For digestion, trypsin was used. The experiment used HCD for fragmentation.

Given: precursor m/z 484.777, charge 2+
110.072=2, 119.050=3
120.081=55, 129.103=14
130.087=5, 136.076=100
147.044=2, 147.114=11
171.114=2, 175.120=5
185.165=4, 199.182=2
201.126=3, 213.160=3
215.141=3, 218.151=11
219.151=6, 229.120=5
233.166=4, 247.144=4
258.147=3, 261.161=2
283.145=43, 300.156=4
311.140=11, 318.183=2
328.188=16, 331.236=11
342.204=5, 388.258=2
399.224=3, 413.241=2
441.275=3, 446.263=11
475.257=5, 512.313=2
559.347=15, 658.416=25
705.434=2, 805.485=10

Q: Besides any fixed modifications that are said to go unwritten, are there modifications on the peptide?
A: No.

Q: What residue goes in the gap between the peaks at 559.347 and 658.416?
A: With a residue mass of 99.068, valine (V) matches the gap of 99.069.

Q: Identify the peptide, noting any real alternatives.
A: YFVIDLAK
How sure: 99%

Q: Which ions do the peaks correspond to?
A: [(136.076, "imm(Y)"), (120.081, "imm(F)"), (283.145, "a2"), (658.416, "y6"), (328.188, "int(VID)"), (559.347, "y5"), (129.103, "y1-H2O"), (147.114, "y1"), (446.263, "y4"), (331.236, "y3"), (311.140, "b2"), (218.151, "y2"), (805.485, "y7"), (219.151, "int(FV-CO)"), (130.087, "y1-NH3"), (229.120, "int(ID)"), (342.204, "int(IDL)"), (475.257, "int(FVID)"), (247.144, "int(FV)"), (300.156, "int(DLA)"), (185.165, "int(VI-CO)"), (213.160, "int(VI)"), (201.126, "y2-NH3"), (441.275, "int(VIDL)"), (413.241, "int(IDLA)")]

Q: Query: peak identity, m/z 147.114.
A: Peak m/z 147.114 -> y1: the last residue (K), charge 1+.

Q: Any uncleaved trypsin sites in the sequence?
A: None present.

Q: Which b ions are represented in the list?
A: b2.

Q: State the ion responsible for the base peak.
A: Ion imm(Y) is the peak at m/z 136.076: the immonium ion of tyrosine.